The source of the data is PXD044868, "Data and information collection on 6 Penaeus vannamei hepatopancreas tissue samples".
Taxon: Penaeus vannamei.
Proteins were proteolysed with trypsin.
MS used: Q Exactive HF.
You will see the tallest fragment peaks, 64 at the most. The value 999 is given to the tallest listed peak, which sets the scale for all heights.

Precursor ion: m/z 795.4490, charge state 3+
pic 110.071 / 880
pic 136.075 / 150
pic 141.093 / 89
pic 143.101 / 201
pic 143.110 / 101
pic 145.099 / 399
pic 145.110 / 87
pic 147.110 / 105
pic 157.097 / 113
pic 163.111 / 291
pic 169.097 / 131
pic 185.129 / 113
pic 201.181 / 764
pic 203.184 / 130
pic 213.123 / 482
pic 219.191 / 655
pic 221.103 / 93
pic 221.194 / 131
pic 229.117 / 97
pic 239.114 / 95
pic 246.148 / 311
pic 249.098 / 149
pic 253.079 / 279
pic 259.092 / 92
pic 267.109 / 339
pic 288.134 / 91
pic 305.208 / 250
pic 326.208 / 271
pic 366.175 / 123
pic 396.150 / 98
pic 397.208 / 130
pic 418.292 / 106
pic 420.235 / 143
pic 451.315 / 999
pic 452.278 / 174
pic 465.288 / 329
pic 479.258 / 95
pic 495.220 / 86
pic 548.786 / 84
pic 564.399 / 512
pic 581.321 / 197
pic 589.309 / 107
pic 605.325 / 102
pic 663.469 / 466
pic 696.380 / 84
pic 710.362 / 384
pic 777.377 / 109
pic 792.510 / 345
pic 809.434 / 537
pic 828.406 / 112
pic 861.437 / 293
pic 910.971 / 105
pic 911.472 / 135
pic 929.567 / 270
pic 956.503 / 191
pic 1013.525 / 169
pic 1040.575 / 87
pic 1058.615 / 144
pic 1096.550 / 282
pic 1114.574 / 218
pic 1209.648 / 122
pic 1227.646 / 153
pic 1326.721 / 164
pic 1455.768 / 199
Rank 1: (itraq8)-FEEVFGTLVEHEVIK(itraq8) (prob. 99%)
Mods: an iTRAQ 8-plex tag on the N-terminus and an iTRAQ 8-plex tag on K15; Chemical formula: C97[13C]14H174N24[15N]2O31; Bond coverage: 14 of 14; Taxon: Penaeus vannamei; Measured neutral mass: 2383.325 Da; Residues the ladder does not order: none
Annotation: 110.071: immonium H, 229.117: EV internal, 239.114: EH-CO internal, 249.098: EH-H2O internal, 259.092: EE internal, 267.109: EH internal, 366.175: VEH internal, 396.150: EHE internal, 451.315: y1, 452.278: b1, 465.288: y5^2, 479.258: LVEH internal, 495.220: VEHE internal, 564.399: y2, 581.321: b2, 663.469: y3, 710.362: b3, 792.510: y4, 809.434: b4, 861.437: b12^2, 910.971: b13^2, 911.472: b13^2 iso1, 929.567: y5, 956.503: b5, 1013.525: b6, 1058.615: y6, 1096.550: b7-H2O, 1114.574: b7, 1209.648: b8-H2O, 1227.646: b8, 1326.721: b9, 1455.768: b10